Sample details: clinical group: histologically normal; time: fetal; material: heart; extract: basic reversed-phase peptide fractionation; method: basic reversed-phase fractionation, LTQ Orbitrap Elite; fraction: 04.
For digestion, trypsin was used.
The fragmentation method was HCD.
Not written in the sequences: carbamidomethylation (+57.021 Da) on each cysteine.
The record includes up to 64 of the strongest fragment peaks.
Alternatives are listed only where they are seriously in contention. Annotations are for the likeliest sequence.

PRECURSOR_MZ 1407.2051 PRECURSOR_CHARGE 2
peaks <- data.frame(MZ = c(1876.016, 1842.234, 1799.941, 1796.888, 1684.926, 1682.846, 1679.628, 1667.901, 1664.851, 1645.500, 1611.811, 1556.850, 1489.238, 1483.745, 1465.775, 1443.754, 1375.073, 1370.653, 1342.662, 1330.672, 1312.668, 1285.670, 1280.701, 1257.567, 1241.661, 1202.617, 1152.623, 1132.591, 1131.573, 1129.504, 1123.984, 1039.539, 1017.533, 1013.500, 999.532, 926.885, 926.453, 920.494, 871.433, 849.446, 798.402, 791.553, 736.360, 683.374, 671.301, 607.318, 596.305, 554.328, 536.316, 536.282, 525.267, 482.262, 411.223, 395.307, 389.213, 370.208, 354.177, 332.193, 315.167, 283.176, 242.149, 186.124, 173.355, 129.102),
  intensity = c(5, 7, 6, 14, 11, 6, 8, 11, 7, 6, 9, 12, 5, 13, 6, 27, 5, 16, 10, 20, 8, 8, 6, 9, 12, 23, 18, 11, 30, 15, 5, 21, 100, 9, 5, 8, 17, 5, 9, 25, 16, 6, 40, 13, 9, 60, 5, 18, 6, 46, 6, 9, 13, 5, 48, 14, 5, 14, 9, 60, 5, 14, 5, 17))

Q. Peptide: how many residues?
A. 27 amino acid residues.

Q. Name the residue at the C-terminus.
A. Lysine, symbol K.

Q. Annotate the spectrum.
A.
y3	332.19
y4	389.21
y5	536.28
y6	607.32
y7	736.36
y8	849.45
y9	920.49
y10	1017.53
y11	1131.57
y12	1202.62
y13	1330.67
y14	1443.75
y15	1556.85
y16	1684.93
y17	1799.94
y24^2	1241.66
b7	671.30
b11	1129.50
b12	1257.57
b13	1370.65
b14	1483.75
b15	1611.81
b16	1682.85
b17	1796.89
b20^2	1039.54
y1-H2O	129.10
y3-NH3	315.17
y10-H2O	999.53
y13-H2O	1312.67
y16-NH3	1667.90
internal GK	186.12
internal QI	242.15
internal PGK	283.18
internal ANPA	354.18
internal SPGK	370.21
internal PALE	411.22
internal PALEA	482.26
internal PGKGTL	554.33

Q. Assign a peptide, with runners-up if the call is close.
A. DQ[+0.9840]SPGKGTLEDQIIQANPALEAFGNAK (99%)

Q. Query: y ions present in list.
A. y3, y4, y5, y6, y7, y8, y9, y10, y11, y12, y13, y14, y15, y16, y17 and y24.

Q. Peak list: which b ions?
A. b7, b11, b12, b13, b14, b15, b16, b17 and b20.